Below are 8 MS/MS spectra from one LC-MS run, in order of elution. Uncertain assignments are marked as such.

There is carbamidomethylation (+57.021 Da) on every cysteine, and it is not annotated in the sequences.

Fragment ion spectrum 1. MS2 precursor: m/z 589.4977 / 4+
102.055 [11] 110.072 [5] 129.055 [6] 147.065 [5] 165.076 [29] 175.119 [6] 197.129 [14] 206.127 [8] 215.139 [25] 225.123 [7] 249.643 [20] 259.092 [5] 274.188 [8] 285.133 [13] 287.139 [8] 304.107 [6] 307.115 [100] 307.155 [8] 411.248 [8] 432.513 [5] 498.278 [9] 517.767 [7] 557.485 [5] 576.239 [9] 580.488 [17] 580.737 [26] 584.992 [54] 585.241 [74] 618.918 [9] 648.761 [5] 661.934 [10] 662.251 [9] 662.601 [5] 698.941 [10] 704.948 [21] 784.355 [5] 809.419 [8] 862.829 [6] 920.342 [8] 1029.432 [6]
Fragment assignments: 175.119 y1, 274.188 y2, 411.248 y3, 206.127 y3 2+, 498.278 y4, 249.643 y4 2+, 307.155 y5 2+, 1029.432 y9, 432.513 y11 3+, 225.123 b2-H2O, 862.829 b14-NH3 2+, 920.342 b15-NH3 2+, 102.055 a1, 215.139 a2, 584.992 precursor-NH3 4+, 110.072 H immonium, 585.241 precursor-NH3 4+ iso1
Putative IDs: {"ELEECQRNHEGDEDDSHVR as its M+1 isotope": "40%", "ELEECQRN[+0.9840]HEGDEDDSHVR": "30%", "ELEECQ[+0.9840]RNHEGDEDDSHVR": "20%"}

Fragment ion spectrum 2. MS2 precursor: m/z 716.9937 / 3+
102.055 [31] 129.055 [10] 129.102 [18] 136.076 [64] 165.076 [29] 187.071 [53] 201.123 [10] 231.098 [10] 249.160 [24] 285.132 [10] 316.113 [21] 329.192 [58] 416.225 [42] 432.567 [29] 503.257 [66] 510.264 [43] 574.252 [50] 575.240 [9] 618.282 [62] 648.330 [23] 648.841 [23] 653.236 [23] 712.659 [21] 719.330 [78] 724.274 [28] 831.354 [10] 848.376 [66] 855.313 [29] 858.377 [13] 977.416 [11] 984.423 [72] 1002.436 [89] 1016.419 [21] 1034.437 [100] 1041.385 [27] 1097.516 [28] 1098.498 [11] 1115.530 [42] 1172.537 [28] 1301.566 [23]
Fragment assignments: 329.192 y3, 416.225 y4, 503.257 y5, 618.282 y6, 719.330 y7, 848.376 y8, 977.416 y9, 1034.437 y10, 858.377 b8, 1002.436 b10, 1115.530 b11, 1172.537 b12, 831.354 y8-NH3, 1016.419 y10-H2O, 984.423 b10-H2O, 1097.516 b11-H2O, 1098.498 b11-NH3, 187.071 GE internal, 201.123 SI internal, 231.098 ET internal, 316.113 GEE internal, 102.055 E immonium
Putative IDs: {"KAVAEEDN[+0.9840]GSIGEETDSSPGR": "99%"}
Calculated monoisotopic mass: 2147.9455 Da
Share of listed intensity explained: 65%

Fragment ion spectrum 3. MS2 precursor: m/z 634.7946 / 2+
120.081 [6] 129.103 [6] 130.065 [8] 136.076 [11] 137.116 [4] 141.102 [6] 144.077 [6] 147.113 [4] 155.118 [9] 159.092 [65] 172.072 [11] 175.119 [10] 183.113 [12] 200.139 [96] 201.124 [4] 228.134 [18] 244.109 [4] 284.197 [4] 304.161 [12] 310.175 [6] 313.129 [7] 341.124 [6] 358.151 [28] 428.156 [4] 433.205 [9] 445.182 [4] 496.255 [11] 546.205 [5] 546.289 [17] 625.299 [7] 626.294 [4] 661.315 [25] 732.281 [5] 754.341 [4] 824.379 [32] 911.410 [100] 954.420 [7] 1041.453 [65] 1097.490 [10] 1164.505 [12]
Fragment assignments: 147.113 y1, 310.175 y2, 496.255 y3, 625.299 y4, 754.341 y5, 954.420 y7, 1041.453 y8, 228.134 b2, 129.103 y1-H2O, 200.139 a2, 183.113 IS-H2O internal, 201.124 IS internal, 136.076 Y immonium, 159.092 W immonium
Putative IDs: {"NISEAEEWYK": "90%"}
Calculated monoisotopic mass: 1267.5721 Da
Share of listed intensity explained: 48%
Likely also present: NGWSYDIEER [z=2] - 172.072 b2, 175.119 y1, 304.161 y2, 358.151 b3, 433.205 y3, 445.182 b4, 546.289 y4, 661.315 y5, 824.379 y6, 911.410 y7, 1097.490 y8

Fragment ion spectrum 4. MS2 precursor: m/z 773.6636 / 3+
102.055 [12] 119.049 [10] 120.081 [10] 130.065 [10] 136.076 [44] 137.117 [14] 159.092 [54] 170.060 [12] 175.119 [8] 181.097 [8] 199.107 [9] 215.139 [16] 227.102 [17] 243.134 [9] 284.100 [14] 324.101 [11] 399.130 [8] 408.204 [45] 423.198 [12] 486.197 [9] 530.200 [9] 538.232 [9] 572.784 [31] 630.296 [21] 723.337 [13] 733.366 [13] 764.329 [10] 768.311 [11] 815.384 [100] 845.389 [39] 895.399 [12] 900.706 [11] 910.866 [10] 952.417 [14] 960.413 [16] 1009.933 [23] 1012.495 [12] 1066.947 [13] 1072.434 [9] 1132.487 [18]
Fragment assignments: 175.119 y1, 408.204 y6 2+, 572.784 y9 2+, 630.296 y10 2+, 723.337 y11 2+, 815.384 y13 2+, 895.399 y14 2+, 952.417 y15 2+, 1009.933 y16 2+, 1066.947 y17 2+, 530.200 b4, 284.100 b2-NH3, 399.130 b3-NH3, 199.107 PE-CO internal, 215.139 TI internal, 227.102 PE internal, 486.197 PSWN[+0.9840] internal, 102.055 E immonium, 159.092 W immonium
Putative IDs: {"WNDNCPSWN[+0.9840]TIDPEERER": "99%"}
Calculated monoisotopic mass: 2317.9658 Da
Share of listed intensity explained: 59%

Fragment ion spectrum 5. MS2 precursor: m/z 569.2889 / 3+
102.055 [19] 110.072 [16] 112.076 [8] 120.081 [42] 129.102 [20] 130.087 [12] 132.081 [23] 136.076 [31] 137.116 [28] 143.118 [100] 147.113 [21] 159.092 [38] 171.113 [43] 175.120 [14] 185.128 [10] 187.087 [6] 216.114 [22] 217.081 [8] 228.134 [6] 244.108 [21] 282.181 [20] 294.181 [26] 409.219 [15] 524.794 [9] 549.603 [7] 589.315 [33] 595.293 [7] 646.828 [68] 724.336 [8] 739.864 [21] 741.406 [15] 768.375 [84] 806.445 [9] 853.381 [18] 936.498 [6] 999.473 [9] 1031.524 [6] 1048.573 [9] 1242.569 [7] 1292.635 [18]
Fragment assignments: 147.113 y1, 294.181 y2, 806.445 y7, 1048.573 y9, 524.794 y9 2+, 589.315 y10 2+, 1292.635 y11, 646.828 y11 2+, 739.864 y12 2+, 768.375 y13 2+, 171.113 b2, 228.134 b3, 129.102 y1-H2O, 130.087 y1-NH3, 143.118 a2, 185.128 AI internal, 216.114 GW-CO internal, 244.108 GW internal, 102.055 E immonium, 120.081 F immonium, 159.092 W immonium
Putative IDs: {"AVGWN[+0.9840]ELEGRDAIFK": "99%"}
Calculated monoisotopic mass: 1704.8471 Da
Share of listed intensity explained: 71%

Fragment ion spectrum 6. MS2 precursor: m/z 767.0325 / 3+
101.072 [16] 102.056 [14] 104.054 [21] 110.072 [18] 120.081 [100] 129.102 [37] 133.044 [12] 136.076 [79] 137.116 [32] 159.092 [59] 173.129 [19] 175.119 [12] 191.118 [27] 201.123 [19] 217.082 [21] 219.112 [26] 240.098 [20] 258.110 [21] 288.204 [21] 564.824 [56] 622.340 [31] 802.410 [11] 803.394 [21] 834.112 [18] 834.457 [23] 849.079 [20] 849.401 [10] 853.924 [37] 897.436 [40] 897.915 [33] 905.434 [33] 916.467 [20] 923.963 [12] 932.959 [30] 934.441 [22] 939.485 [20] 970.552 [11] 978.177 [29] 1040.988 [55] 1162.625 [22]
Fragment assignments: 175.119 y1, 288.204 y2, 564.824 y9 2+, 622.340 y10 2+, 853.924 y14 2+, 897.436 y15 2+, 932.959 y16 2+, 1040.988 y18 2+, 219.112 b2, 923.963 y16-H2O 2+, 191.118 a2, 217.082 SE internal, 101.072 Q immonium, 102.056 E immonium, 120.081 F immonium, 136.076 Y immonium
Putative IDs: {"FASEASGYQDN[+0.9840]IARLEEEIR": "90%"}
Calculated monoisotopic mass: 2298.0764 Da
Share of listed intensity explained: 51%

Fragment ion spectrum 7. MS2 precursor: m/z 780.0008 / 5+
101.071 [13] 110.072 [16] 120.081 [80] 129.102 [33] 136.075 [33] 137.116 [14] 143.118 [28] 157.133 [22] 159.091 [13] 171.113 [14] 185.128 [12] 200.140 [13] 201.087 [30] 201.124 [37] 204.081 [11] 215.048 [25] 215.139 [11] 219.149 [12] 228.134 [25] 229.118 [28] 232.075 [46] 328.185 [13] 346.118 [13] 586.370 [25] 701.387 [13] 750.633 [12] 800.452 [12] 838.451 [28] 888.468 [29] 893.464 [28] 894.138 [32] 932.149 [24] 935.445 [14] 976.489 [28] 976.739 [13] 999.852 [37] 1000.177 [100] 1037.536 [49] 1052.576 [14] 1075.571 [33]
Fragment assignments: 586.370 y5, 701.387 y6, 800.452 y7, 838.451 y15 2+, 893.464 y24 3+, 999.852 y27 3+, 1037.536 y28 3+, 232.075 b2, 346.118 b3, 204.081 a2, 328.185 LDV internal, 101.071 Q immonium, 120.081 F immonium
Putative IDs: {"ACNLDVILGFDGSRDQNVFVAQKGFESKVDAILNR": "90%"}
Calculated monoisotopic mass: 3894.9687 Da
Share of listed intensity explained: 36%

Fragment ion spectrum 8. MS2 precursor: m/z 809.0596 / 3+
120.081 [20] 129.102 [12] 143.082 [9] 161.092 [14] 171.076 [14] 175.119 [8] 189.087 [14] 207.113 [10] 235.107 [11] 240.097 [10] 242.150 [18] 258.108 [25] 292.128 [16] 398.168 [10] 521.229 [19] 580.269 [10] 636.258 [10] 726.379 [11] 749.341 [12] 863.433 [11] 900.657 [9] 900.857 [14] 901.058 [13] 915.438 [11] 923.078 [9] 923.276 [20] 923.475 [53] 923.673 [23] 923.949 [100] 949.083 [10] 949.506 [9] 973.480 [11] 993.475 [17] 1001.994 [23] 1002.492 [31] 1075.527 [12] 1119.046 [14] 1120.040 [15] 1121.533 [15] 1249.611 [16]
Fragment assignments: 175.119 y1, 521.229 y3, 636.258 y4, 749.341 y5, 993.475 y7, 1121.533 y8, 1249.611 y9, 923.949 y15 2+, 973.480 y16 2+, 1001.994 y17 2+, 1075.527 y18 2+, 1119.046 y19 2+, 189.087 b2, 915.438 y15-NH3 2+, 171.076 b2-H2O, 258.108 b3-H2O, 161.092 a2, 207.113 SF-CO internal, 235.107 SF internal, 292.128 SFG internal, 398.168 PN[+0.9840]AN internal, 120.081 F immonium, 1002.492 y17 2+ iso1
Putative IDs: {"STSFGVPN[+0.9840]ANSIKQMLLDWCR": "50%", "STSFGVPNAN[+0.9840]SIKQMLLDWCR": "45%"}
The site of the modification is ambiguous.

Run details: The sample comes from Homo sapiens. Sample conditions: material: FFPE prostate tissue; extract: whole cell protein extract; method: super-SILAC spike-in, SAX fractionation, Q Exactive. The proteins were cleaved with trypsin. Fragmentation was carried out by HCD.